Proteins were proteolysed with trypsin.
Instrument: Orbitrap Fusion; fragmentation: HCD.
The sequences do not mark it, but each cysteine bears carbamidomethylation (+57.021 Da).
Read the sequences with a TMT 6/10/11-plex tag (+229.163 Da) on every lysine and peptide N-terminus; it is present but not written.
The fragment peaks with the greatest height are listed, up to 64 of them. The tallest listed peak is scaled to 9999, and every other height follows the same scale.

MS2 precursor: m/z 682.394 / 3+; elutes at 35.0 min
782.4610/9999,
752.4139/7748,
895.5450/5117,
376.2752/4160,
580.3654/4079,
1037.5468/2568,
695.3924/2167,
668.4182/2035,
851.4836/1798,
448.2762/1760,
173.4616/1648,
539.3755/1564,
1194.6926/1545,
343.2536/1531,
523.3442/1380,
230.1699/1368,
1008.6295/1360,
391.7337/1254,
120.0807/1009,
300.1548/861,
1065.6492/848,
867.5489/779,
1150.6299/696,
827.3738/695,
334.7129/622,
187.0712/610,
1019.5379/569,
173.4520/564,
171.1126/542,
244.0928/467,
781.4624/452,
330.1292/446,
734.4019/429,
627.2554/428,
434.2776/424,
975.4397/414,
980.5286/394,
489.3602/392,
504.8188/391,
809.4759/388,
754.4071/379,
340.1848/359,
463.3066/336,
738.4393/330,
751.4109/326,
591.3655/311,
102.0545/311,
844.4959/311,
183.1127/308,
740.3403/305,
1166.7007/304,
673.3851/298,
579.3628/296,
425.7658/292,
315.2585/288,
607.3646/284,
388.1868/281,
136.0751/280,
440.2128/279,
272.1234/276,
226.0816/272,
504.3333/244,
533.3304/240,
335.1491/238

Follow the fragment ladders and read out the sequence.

From precursor m/z 682.394 and charge 3+, the neutral mass comes to 2044.160 Da.

From the C-terminus, the y series, with water plus one proton (19.018) as its origin:
y1 376.2752: +357.2574 = K(+229.16)
y2 523.3442: +147.0690 = F
y3 580.3654: +57.0212 = G
y4 695.3924: +115.0270 = D
y5 752.4139: +57.0215 = G
y6 851.4836: +99.0697 = V
y7 980.5286: +129.0450 = E
y8 1037.5468: +57.0182 = G
y9 1150.6299: +113.0831 = L/I
End of the y ladder to MH+: 894.54 = an unassigned stretch

From a start of one proton (1.007), the b ions read from the N-terminal end:
b1 343.2536: +342.2463 = L/I with the terminal +229.16
b3 539.3755: +196.1219 = a gap (could be P + V, in either order)
b4 668.4182: +129.0427 = E
b5 782.4610: +114.0428 = N
b6 895.5450: +113.0840 = L/I
b7 1008.6295: +113.0845 = L/I
b8 1065.6492: +57.0197 = G
b9 1194.6926: +129.0434 = E

Sequence with mass gaps: L<gap 196.1219>ENLLGEVGDGFK. L = Leu or Ile.

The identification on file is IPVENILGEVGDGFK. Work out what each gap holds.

Gap 196.1219 -> PV (196.121)
Its calculated mass is 2044.161 Da, and the precursor gives 2044.160.

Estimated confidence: 0.99
Peak assignments: immonium E = 102.0545; immonium F = 120.0807; int(LG) = 171.1126; int(GE) = 187.0712; int(EN-H2O) = 226.0816; tag ion = 230.1699; int(EN) = 244.0928; int(VGD) = 272.1234; int(LGE) = 300.1548; a1 = 315.2585; b1 = 343.2536; y1 = 376.2752; int(PVEN) = 440.2128; y2 = 523.3442; b3 = 539.3755; y3 = 580.3654; b4 = 668.4182; y4 = 695.3924; y5-H2O = 734.4019; y5 = 752.4139; b5 = 782.4610; y6 = 851.4836; a6 = 867.5489; b6 = 895.5450; y7 = 980.5286; b7 = 1008.6295; y8-H2O = 1019.5379; y8 = 1037.5468; b8 = 1065.6492; y9 = 1150.6299; a9 = 1166.7007; b9 = 1194.6926